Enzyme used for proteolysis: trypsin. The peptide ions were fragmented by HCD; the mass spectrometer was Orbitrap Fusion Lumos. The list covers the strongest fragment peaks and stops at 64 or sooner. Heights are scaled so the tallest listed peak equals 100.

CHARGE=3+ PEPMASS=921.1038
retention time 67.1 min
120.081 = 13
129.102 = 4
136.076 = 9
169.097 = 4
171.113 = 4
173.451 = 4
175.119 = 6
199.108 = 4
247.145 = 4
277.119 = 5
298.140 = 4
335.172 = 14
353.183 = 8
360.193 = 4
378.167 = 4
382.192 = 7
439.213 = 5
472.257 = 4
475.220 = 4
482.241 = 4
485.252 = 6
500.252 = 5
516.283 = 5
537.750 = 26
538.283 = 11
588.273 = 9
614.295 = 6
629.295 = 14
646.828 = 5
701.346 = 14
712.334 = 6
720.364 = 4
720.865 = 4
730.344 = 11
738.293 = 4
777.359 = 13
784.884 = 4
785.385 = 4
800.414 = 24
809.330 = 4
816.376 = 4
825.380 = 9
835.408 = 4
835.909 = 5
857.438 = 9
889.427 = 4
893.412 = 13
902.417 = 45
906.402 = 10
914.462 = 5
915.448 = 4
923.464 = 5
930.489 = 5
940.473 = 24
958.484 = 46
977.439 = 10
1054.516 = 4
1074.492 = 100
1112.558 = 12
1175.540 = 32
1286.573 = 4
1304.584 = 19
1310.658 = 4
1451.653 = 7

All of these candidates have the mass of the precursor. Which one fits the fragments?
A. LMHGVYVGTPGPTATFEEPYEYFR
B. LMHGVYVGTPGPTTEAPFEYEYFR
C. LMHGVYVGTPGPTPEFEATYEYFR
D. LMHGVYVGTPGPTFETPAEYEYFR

Candidate D, LMHGVYVGTPGPTFETPAEYEYFR. b and y ions matched to peaks: 17 for A, 18 for B, 18 for C and 23 for D.

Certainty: near certain
Ions assigned:
  175.119 y1 +R
  485.252 y3 +YF
  614.295 y4 +E
  777.359 y5 +Y
  906.402 y6 +E
  977.439 y7 +A
  1074.492 y8 +P
  537.750 y8^2
  1175.540 y9 +T
  588.273 y9^2
  1304.584 y10 +E
  1451.653 y11 +F
  825.380 y13^2 +PT
  902.417 y15^2 +PG
  382.192 b3 +LMH
  439.213 b4 +G
  538.283 b5 +V
  701.346 b6 +Y
  800.414 b7 +V
  857.438 b8 +G
  958.484 b9 +T
  1112.558 b11 +PG
  1310.658 b13 +PT
  1286.573 y10-H2O
  816.376 y13-H2O^2
  893.412 y15-H2O^2
  940.473 b9-H2O
  646.828 b13-H2O^2
  720.364 b14-H2O^2
  784.884 b15-H2O^2
  835.408 b16-H2O^2
  930.489 a9
  169.097 int PA
  171.113 int TP-CO
  199.108 int TP
  277.119 int FE
  298.140 int PAE
  353.183 int TPGP
  378.167 int TFE
  475.220 int PTFE
  500.252 int PGPTF
  629.295 int PGPTFE
  120.081 F immonium
  136.076 Y immonium
  720.865 b14-H2O^2 M+1
  785.385 b15-H2O^2 M+1
  835.909 b16-H2O^2 M+1